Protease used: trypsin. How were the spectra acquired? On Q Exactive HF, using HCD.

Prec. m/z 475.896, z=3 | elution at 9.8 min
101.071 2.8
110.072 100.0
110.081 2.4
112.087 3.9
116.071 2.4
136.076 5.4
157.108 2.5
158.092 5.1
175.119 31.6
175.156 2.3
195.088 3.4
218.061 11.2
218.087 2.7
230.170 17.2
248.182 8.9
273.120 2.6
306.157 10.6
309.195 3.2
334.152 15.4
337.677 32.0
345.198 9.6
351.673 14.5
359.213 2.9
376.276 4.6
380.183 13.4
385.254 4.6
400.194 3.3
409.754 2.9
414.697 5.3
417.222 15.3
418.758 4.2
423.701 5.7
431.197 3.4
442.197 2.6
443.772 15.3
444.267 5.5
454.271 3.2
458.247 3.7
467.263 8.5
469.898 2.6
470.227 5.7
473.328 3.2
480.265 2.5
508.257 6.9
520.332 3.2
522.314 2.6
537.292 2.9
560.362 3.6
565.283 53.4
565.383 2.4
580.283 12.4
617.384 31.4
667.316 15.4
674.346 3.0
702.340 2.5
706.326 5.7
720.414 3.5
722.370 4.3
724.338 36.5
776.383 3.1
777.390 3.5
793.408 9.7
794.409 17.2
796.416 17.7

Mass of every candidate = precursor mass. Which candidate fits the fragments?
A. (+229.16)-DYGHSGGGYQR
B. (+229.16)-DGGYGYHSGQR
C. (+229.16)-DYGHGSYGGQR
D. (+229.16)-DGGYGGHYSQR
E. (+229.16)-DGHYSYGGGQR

The answer is (+229.16)-DYGHGSYGGQR, option C.

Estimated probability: 99%
Fragment matches:
imm Q	101.071
imm H	110.072
imm R-NH3	112.087
imm Y	136.076
y1-H2O	157.108
y1-NH3	158.092
y1	175.119
int. GH	195.088
tag ion	230.170
b1	345.198
b4(2+)	351.673
b5(2+)	380.183
y4-NH3	400.194
b6-H2O(2+)	414.697
y4	417.222
b6(2+)	423.701
y8(2+)	431.197
precursor-H2O(3+)	469.898
precursor-NH3(3+)	470.227
a2	480.265
b2	508.257
a3	537.292
b3	565.283
y5	580.283
y6	667.316
a4	674.346
b4	702.340
y7-H2O	706.326
y7	724.338